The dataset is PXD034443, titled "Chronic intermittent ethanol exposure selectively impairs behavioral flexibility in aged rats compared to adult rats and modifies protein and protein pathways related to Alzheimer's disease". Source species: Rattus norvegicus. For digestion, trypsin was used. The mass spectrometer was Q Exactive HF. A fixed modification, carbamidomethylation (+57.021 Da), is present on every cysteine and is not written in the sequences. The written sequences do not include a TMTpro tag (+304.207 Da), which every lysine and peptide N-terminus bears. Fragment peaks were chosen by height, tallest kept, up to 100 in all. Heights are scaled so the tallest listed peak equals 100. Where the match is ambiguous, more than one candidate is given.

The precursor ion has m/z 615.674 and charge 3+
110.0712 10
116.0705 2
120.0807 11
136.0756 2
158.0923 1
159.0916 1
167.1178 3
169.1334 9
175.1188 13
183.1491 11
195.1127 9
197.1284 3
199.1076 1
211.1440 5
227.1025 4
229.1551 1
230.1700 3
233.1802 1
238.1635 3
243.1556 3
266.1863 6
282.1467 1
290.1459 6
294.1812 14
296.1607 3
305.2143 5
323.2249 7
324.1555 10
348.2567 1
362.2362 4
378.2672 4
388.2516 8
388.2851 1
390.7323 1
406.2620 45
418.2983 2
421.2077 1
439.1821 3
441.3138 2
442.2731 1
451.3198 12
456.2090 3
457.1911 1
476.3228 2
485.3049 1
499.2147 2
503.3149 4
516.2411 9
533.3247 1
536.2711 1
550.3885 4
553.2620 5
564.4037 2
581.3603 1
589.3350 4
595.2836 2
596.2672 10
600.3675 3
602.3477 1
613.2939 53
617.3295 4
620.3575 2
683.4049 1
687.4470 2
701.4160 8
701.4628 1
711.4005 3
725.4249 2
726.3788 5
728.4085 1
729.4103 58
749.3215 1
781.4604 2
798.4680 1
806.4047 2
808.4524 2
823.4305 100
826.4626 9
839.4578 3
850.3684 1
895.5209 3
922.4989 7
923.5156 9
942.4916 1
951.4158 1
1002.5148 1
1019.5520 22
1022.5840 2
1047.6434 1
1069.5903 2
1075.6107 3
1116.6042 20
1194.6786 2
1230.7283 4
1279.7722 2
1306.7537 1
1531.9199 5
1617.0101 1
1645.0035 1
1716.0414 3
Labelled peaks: y1 = 175.1188 | y2 = 290.1459 | y4 = 516.2411 | y5 = 613.2939 | y6 = 726.3788 | y7 = 823.4305 | y8 = 922.4989 | y9 = 1019.5520 | y10 = 1116.6042 | b1 = 406.2620 | b2 = 503.3149 | b3 = 600.3675 | b4 = 729.4103 | b5 = 826.4626 | b6 = 923.5156 | b7 = 1022.5840 | y1-NH3 = 158.0923 | y4-NH3 = 499.2147 | y5-H2O = 595.2836 | y5-NH3 = 596.2672 | y7-NH3 = 806.4047 | b2-H2O = 485.3049 | b4-H2O = 711.4005 | b5-H2O = 808.4524 | a1 = 378.2672 | a4 = 701.4160 | a5 = 798.4680 | a6 = 895.5209 | int. PP-CO = 167.1178 | int. PV-CO = 169.1334 | int. PL-CO = 183.1491 | int. PP = 195.1127 | int. PV = 197.1284 | int. PE-CO = 199.1076 | int. PL = 211.1440 | int. PE = 227.1025 | int. PPV = 294.1812 | int. PPE = 324.1555 | int. PPEP = 421.2077 | int. PPED = 439.1821 | int. PPEPPV = 617.3295 | tag ion = 305.2143
Leading candidate: TPPEPPVPLPPEDR (prob. 99%)
Modified residues: only the fixed ones; Molecular formula: C78[13C]7H134N18[15N]2O25; Calculated mass: 1844.0005 Da; Bond coverage: 12 of 13; Protein: protein-tyrosine-phosphatase (Ptpn5, A0A0G2QC31); Protein's organism: Rattus norvegicus; Observed mass: 1844.000 Da